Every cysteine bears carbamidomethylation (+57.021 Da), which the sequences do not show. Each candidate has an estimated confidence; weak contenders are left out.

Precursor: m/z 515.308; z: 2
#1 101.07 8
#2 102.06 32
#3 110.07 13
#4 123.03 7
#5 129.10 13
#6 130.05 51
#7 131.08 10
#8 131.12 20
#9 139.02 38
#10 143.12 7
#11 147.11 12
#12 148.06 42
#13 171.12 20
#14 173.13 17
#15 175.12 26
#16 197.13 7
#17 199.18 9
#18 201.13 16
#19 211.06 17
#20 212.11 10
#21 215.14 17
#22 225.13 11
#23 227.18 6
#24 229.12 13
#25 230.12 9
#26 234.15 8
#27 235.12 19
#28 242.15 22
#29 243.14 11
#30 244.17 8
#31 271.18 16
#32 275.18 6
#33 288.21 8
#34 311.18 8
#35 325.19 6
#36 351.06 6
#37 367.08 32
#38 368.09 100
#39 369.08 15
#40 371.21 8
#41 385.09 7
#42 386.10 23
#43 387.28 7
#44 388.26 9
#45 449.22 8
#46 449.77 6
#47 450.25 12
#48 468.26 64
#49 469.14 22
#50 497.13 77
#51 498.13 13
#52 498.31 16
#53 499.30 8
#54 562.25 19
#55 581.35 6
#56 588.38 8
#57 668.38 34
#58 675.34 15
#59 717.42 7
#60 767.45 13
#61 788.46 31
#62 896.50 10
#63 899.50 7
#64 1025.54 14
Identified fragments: 101.07 -> immonium Q | 102.06 -> immonium E | 129.10 -> y1-18 | 147.11 -> y1 | 225.13 -> b2-17 | 242.15 -> b2 | 275.18 -> y2 | 388.26 -> y3 | 450.25 -> y8-17^2 | 588.38 -> y5 | 717.42 -> y6 | 788.46 -> y7 | 899.50 -> y8-17
First choice: LQAESILQK, probability 90%
Modified residues: none; Calculated mass: 1028.5866 Da; Share of listed intensity explained: 16%; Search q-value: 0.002; Neutral mass: 1028.601 Da

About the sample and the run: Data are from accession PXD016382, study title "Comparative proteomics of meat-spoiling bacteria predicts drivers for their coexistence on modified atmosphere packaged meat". Digestion of the proteins employed trypsin. Mass spectrometer: Q Exactive HF-X. Fragmentation method: HCD.